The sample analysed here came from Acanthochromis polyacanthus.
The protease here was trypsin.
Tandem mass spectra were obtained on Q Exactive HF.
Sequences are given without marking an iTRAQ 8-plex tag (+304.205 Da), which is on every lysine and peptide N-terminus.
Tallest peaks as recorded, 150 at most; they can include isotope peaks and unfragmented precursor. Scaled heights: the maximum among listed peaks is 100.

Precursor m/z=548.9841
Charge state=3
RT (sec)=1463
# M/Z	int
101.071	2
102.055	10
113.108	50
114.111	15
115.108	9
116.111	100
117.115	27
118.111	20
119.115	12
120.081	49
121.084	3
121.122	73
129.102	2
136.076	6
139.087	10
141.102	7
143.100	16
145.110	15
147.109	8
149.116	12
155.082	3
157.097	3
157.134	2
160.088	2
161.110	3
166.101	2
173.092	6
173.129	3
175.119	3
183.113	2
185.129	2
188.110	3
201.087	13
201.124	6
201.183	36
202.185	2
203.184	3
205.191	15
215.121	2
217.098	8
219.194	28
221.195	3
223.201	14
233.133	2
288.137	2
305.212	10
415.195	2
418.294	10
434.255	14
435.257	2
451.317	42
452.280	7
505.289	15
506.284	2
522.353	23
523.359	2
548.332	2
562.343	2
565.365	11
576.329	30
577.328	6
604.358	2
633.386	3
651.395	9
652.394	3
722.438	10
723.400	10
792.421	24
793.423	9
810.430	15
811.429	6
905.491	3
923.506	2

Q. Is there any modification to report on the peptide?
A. No, there is none to report.

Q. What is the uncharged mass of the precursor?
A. Neutral mass = 3 × (m/z − 1.00728) = 1643.930 Da.

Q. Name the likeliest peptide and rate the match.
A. EAAFSLAEAK
Probability: 99%
Also possible: -

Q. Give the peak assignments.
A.
116.111	reporter
121.122	reporter
113.108	reporter
451.317	y1
576.329	b3
117.115	reporter
792.421	b5-H2O
522.353	y2
118.111	reporter
114.111	reporter
810.430	b5
505.289	b2
434.255	b1
119.115	reporter
102.055	imm(E)
723.400	b4
305.212	tag ion
722.438	y4
115.108	reporter
793.423	b5-H2O 13C
651.395	y3
577.328	b3 13C
811.429	b5 13C
633.386	y3-H2O
905.491	b6-H2O
652.394	y3 13C
523.359	y2 13C
923.506	b6
435.257	b1 13C

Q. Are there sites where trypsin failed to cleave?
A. No, none.

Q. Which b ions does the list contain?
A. b1, b2, b3, b4, b5 and b6.

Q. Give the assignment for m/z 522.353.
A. Identity of m/z 522.353: y2 - the last 2 residues (AK), charge 1+.

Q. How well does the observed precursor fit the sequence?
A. m/z calculated: 548.9854. Resulting error: -2.4 ppm.